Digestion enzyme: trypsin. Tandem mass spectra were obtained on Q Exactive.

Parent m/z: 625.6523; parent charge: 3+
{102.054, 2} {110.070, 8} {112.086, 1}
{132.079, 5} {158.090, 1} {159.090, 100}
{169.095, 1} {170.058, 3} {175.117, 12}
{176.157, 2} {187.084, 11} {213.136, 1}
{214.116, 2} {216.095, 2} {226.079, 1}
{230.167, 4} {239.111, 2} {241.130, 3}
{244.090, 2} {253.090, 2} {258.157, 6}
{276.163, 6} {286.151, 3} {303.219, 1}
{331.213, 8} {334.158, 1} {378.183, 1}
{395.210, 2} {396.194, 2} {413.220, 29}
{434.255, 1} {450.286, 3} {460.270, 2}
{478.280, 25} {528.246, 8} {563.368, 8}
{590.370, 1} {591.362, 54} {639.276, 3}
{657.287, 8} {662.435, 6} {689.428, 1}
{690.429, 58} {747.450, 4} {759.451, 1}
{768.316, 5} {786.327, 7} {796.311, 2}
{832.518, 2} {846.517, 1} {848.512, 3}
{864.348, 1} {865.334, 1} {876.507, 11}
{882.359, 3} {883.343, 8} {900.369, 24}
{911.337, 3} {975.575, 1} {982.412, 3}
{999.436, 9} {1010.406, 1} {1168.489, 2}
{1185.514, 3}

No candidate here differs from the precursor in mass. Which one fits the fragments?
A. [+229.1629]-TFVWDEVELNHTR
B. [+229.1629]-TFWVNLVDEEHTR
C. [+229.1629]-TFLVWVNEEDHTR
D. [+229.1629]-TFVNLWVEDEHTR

Option C.

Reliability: high
Annotation:
102.054  imm. E
110.070  imm. H
112.086  imm. R-NH3
158.090  y1-NH3
159.090  imm. W
175.117  y1
214.116  int VN
216.095  int NE-CO
226.079  int NE-H2O
230.167  tag ion
239.111  int HT
244.090  int NE
253.090  int DH
258.157  int VW-CO
276.163  y2
286.151  int VW
303.219  a1
331.213  b1
395.210  y3-H2O
396.194  y3-NH3
413.220  y3
450.286  a2
460.270  b2-H2O
478.280  b2
528.246  y4
563.368  a3
591.362  b3
639.276  y5-H2O
657.287  y5
662.435  a4
690.429  b4
768.316  y6-H2O
786.327  y6
848.512  a5
876.507  b5
882.359  y7-H2O
883.343  y7-NH3
900.369  y7
975.575  b6
982.412  y8-NH3
999.436  y8
1168.489  y9-NH3
1185.514  y9